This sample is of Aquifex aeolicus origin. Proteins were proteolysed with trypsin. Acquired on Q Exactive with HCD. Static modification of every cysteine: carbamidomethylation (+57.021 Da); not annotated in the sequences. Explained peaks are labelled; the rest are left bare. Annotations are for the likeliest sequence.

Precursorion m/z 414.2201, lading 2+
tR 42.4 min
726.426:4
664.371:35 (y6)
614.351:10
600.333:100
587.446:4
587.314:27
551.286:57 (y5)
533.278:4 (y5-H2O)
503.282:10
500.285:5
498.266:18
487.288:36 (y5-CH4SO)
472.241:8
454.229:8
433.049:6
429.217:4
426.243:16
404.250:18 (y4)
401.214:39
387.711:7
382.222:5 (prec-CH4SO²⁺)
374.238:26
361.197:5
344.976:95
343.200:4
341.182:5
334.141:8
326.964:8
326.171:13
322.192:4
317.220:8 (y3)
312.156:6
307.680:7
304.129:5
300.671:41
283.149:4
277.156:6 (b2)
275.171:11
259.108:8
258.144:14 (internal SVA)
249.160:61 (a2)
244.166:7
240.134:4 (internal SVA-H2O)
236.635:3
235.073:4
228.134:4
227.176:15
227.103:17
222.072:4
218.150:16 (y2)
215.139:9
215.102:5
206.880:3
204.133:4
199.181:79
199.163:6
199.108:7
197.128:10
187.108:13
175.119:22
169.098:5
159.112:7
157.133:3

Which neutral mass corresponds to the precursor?
826.426 Da, obtained as 2 × (m/z − 1.00728).

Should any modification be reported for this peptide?
Yes. Mods: oxidation on M3.

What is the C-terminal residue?
K, lysine.

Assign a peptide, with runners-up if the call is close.
YLM(ox)SVAK
How sure: 99%

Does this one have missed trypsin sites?
No, none.

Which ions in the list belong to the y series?
y2, y3, y4, y5 and y6.

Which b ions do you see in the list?
b2.

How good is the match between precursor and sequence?
The m/z calculates to 414.2202, so the error is -0.3 ppm.